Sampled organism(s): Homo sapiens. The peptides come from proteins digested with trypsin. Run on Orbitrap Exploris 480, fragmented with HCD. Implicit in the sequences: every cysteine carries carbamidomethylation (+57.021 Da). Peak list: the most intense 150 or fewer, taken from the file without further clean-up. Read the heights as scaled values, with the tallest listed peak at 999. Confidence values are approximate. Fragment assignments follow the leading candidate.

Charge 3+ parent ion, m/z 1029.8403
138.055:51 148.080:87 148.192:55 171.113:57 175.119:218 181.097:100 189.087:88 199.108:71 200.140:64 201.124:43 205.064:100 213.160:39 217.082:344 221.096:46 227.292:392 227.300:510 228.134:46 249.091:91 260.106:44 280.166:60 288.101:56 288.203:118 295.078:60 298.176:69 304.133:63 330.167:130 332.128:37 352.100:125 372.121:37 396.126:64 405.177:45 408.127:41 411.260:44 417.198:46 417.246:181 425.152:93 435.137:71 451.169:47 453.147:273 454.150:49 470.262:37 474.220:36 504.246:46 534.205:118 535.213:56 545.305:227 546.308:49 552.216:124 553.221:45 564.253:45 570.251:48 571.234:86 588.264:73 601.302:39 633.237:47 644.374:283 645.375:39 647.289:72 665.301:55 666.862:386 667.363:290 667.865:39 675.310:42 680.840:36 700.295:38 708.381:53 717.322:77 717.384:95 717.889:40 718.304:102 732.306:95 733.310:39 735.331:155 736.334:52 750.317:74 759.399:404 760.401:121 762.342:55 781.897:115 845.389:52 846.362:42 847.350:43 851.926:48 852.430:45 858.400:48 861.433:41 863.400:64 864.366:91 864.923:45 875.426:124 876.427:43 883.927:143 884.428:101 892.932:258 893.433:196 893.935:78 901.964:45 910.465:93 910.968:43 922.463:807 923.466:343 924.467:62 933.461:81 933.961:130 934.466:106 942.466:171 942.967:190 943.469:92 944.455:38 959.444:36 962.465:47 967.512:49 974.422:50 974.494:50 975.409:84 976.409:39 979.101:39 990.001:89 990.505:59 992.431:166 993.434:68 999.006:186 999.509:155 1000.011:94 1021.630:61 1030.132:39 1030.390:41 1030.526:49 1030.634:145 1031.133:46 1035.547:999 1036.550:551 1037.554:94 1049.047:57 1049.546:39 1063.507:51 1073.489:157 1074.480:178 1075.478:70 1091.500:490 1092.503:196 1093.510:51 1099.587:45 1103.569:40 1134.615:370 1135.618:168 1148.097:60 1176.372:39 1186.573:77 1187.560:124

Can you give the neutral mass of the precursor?
Neutral mass: 3086.499 Da; formula: (m/z − 1.00728) × 3.

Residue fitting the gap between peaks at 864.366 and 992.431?
It works out to 128.065, which fits glutamine (Q) (residue mass 128.059).

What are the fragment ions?
internal TP-CO (171.113); y1 (175.119); internal TP-H2O (181.097); a2 (189.087); internal TP (199.108); internal QV-CO (200.140); internal LS (201.124); internal GM[+15.9949] (205.064); internal VI (213.160); b2 (217.082); internal M[+15.9949]T-CO (221.096); internal QV (228.134); internal M[+15.9949]T (249.091); internal PTV-H2O (280.166); y2 (288.203); internal M[+15.9949]M[+15.9949] (295.078); internal PTV (298.176); internal VGM[+15.9949] (304.133); b3 (330.167); internal GM[+15.9949]M[+15.9949] (352.100); internal M[+15.9949]M[+15.9949]T (396.126); internal FEQ (405.177); internal PTVL (411.260); b4 (417.198); y3 (417.246); internal VGM[+15.9949]M[+15.9949] (451.169); internal GM[+15.9949]M[+15.9949]T (453.147); internal GM[+15.9949]M[+15.9949]T isotope (454.150); internal EQVI (470.262); b5 (474.220); internal FEQV (504.246); y4 (545.305); y4 isotope (546.308); b6-H2O (570.251); b6-NH3 (571.234); b6 (588.264); y5 (644.374); y5 isotope (645.375); y11++ (666.862); y11++ isotope (667.363); y11++ 2nd isotope (667.865); y12-H2O++ (708.381); b7-H2O (717.322); y12++ (717.384); y12++ isotope (717.889); b7-NH3 (718.304); b7 (735.331); b7 isotope (736.334); y6 (759.399); y6 isotope (760.401); y13-H2O++ (781.897); b8-H2O (846.362); b8-NH3 (847.350); b8 (864.366); y15-H2O++ (883.927); y15-H2O++ isotope (884.428); y15++ (892.932); y15++ isotope (893.433); y15++ 2nd isotope (893.935); y16-CH4SO++ (910.465); y16-CH4SO++ isotope (910.968); y7 (922.463); y7 isotope (923.466); y7 2nd isotope (924.467); y16-H2O++ (933.461); y16-NH3++ (933.961); y16-NH3++ isotope (934.466); y16++ (942.466); y16++ isotope (942.967); y16++ 2nd isotope (943.469); b9-H2O (974.422); b9-NH3 (975.409); b9-NH3 isotope (976.409); y17-H2O++ (990.001); y17-H2O++ isotope (990.505); b9 (992.431); b9 isotope (993.434); y17++ (999.006); y17++ isotope (999.509); y17++ 2nd isotope (1000.011); y8 (1035.547); y8 isotope (1036.550); y8 2nd isotope (1037.554); a10 (1063.507); b10-H2O (1073.489); b10-NH3 (1074.480); b10-NH3 isotope (1075.478); b10 (1091.500); b10 isotope (1092.503); b10 2nd isotope (1093.510); y19-H2O++ (1103.569); y9 (1134.615); y9 isotope (1135.618); b11-H2O (1186.573); b11-NH3 (1187.560)

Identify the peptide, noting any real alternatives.
SELSGNFEQVIVGM[+15.9949]M[+15.9949]TPTVLYDVQELR (99%)